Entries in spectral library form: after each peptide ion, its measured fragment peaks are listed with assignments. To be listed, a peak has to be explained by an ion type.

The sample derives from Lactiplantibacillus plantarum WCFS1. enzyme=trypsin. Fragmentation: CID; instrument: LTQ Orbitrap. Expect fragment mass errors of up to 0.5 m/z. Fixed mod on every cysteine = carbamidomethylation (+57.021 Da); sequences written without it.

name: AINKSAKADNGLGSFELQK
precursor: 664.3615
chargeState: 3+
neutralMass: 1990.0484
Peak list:
  371.14 = 5 <y3-NH3>
  388.41 = 10 <y3>
  450.29 = 9 <b9++>
  507.17 = 8 <b10++>
  517.35 = 9 <y4>
  535.76 = 9 <b11++>
  585.28 = 11 <b6>
  592.48 = 15 <b12++>
  603.13 = 44 <y17+++>
  640.74 = 9 <y18+++>
  646.33 = 17 <y5-H2O>
  658.50 = 9 <precursor-H2O+++>
  713.50 = 6 <b7>
  739.37 = 16 <y14++>
  751.47 = 20 <y6>
  782.82 = 42 <y15++>
  802.56 = 26 <b16++>
  808.36 = 100 <y7>
  809.31 = 16 <y7 M+1>
  847.02 = 19 <y16++>
  849.92 = 6 <b17-H2O++>
  899.63 = 8 <b9>
  903.88 = 48 <y17++>
  921.65 = 8 <y8>
  923.12 = 13 <b18++>
  978.40 = 9 <y9>
  1092.51 = 14 <y10>
Estimated probability: 0.99

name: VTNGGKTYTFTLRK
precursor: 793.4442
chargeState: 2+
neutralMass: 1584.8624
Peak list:
  517.41 = 9 <y4>
  557.37 = 9 <b6>
  636.52 = 17 <y11++>
  658.30 = 11 <b7>
  664.49 = 16 <y5>
  693.52 = 50 <y12++>
  720.57 = 94 <b13++>
  744.17 = 37 <y13++>
  765.50 = 29 <y6>
  766.30 = 7 <y6 M+1>
  784.34 = 100 <precursor-H2O++>
  904.54 = 7 <b9-H2O>
  928.47 = 45 <y7>
  929.56 = 10 <y7 M+1>
  1011.57 = 11 <y8-H2O>
  1029.56 = 89 <y8>
  1030.55 = 21 <y8 M+1>
  1157.65 = 13 <y9>
  1214.69 = 17 <y10>
  1271.62 = 11 <y11>
Estimated probability: 0.99

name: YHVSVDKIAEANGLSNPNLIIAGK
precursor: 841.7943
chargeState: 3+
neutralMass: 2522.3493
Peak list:
  388.32 = 15 <y4>
  400.24 = 14 <b3>
  664.40 = 16 <b12++>
  692.85 = 23 <b13++>
  701.15 = 13 <b6>
  749.40 = 100 <b14++>
  783.99 = 13 <b15-H2O++>
  792.92 = 65 <b15++>
  825.49 = 83 <y8>
  849.99 = 17 <b16++>
  912.47 = 23 <y18++>
  939.46 = 40 <y9>
  940.56 = 12 <y9 M+1>
  1011.87 = 22 <b19++>
  1026.44 = 94 <y10>
  1027.61 = 19 <y10 M+1>
  1062.74 = 27 <y21++>
  1068.52 = 61 <b20++>
  1111.96 = 35 <y22++>
  1124.59 = 13 <b10-H2O>
  1125.36 = 73 <b21++>
  1160.80 = 54 <b22++>
  1189.08 = 13 <b23++>
Estimated probability: 0.99

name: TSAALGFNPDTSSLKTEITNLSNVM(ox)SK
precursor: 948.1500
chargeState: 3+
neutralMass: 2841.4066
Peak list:
  681.28 = 13 <y6>
  840.96 = 10 <y15++>
  1009.50 = 10 <y9>
  1041.24 = 7 <y19++>
  1098.04 = 30 <y20++>
  1134.56 = 10 <a12>
  1144.48 = 7 <b12-H2O>
  1171.77 = 23 <y21++>
  1200.19 = 100 <y22++>
  1256.83 = 15 <y23++>
  1292.14 = 12 <y24++>
  1305.20 = 9 <b25++>
Estimated probability: 0.99

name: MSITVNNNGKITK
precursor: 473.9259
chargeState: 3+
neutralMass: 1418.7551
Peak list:
  191.16 = 4 <a2>
  219.13 = 6 <b2>
  314.19 = 8 <b3-H2O>
  444.92 = 8 <y8++>
  494.37 = 19 <y9++>
  544.81 = 58 <y10++>
  601.47 = 85 <y11++>
  636.11 = 10 <y12-H2O++>
  645.05 = 100 <y12++>
Estimated probability: 0.99

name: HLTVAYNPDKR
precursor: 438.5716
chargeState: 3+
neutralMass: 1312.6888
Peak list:
  152.36 = 16 <y2++>
  158.13 = 12 <y1-NH3>
  175.22 = 26 <y1>
  223.17 = 22 <a2>
  251.30 = 34 <b2>
  258.33 = 34 <y4++>
  303.28 = 100 <y2>
  423.33 = 25 <a4 or y7-H2O++>
  515.26 = 76 <y4>
  522.24 = 93 <b5>
  532.43 = 68 <y9++>
  588.99 = 55 <y10++>
  685.22 = 38 <b6>
  799.28 = 14 <b7>
Estimated probability: 0.99